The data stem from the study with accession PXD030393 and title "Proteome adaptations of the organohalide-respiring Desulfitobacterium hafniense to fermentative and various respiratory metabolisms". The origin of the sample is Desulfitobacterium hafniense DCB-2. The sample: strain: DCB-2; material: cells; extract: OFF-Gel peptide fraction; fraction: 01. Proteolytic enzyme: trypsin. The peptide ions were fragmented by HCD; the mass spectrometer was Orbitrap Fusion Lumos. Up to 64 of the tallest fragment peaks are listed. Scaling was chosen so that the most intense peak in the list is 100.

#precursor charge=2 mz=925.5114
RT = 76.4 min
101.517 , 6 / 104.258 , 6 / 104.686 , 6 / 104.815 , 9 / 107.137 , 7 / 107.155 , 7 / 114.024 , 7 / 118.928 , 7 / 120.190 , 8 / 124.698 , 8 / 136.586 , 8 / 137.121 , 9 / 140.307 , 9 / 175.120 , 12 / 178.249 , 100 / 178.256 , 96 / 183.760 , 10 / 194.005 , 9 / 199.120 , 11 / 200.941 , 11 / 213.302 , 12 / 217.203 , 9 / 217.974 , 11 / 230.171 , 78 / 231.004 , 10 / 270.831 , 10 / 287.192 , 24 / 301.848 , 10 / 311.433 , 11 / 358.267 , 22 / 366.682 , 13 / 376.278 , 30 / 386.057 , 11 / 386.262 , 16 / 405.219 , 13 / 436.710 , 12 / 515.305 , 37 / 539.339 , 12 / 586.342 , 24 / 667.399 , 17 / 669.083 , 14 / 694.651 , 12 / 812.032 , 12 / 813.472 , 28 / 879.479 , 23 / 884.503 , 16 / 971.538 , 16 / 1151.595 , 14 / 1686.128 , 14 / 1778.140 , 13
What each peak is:
mz,ion
376.278,y1
539.339,y2
667.399,y3
879.479,y5
1151.595,y8
287.192,b1
386.262,b2
515.305,b3
586.342,b4
813.472,b6
884.503,b7
971.538,b8
358.267,a2
230.171,tag ion
Rank 1: [TMT6plex]-GVQ[Deamidated]AINASPDQYK[TMT6plex]
Chance of being right: 0.99
Modifications: a TMT 6/10/11-plex tag on the N-terminus, deamidation on Q3 and a TMT 6/10/11-plex tag on K13
Elemental formula: C76[13C]8H134N18[15N]2O26
Theoretical neutral mass: 1848.9987 Da
Error: +5.1 ppm
Backbone bonds with an ion: 11 of 12
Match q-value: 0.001
Protein: NMT1/THI5 like domain protein (Dhaf_2659, B8FW73)
Protein positions: 251-263
Neutral mass: 1849.008 Da
Order not fixed by the main ion series: P9-D10